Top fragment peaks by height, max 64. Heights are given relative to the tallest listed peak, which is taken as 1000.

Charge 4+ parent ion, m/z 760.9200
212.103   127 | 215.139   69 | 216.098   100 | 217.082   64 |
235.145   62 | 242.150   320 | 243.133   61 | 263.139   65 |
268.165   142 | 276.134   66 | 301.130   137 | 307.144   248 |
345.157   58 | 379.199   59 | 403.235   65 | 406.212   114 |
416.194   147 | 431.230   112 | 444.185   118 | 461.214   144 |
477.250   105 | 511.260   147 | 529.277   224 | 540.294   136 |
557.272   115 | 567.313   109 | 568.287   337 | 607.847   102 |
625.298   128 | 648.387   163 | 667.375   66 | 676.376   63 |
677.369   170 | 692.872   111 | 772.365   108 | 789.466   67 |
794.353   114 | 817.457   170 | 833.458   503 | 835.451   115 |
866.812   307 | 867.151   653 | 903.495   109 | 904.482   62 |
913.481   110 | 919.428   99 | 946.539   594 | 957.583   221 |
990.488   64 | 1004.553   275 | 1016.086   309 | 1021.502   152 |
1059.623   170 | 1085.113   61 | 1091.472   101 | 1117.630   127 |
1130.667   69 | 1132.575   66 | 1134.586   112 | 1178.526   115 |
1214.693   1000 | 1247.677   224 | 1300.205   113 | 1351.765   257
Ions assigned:
ion	m/z
y5	648.387
y8 +NLE	1004.553
y9 +I	1117.630
y10 +P	1214.693
y10^2+	607.847
y11 +H	1351.765
y11^2+	676.376
y13^2+ +LL	789.466
y18^2+	1085.113
y22^2+	1300.205
y22^3+	867.151
y11-18^2+	667.375
int(PGI)	268.165
int(PGIY)	431.230
int(PINLE)	567.313
int(PGIYH)	568.287
Call: TVIQPGIYHPDIQ(deam)LLHPINLEFLVNR
Reliability: uncertain, 45%
Also possible: TVIQ(deam)PGIYHPDIQLLHPINLEFLVNR [outside chance, 35%]; TVIQPGIYHPDIQLLHPINLEFLVNR at M+1 [outside chance, 10%]
Protein match: Intermembrane lipid transfer protein VPS13C (VPS13C, Q709C8); Observed mass: 3039.651 Da

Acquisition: This sample is of Homo sapiens origin. Conditions of this sample: material: colon mucosa biopsy (sigmoid); clinical group: healthy control; method: nanoLC C18, Q Exactive Plus, positive DDA, label-free. The digest was prepared with trypsin. Fragmentation mode: HCD.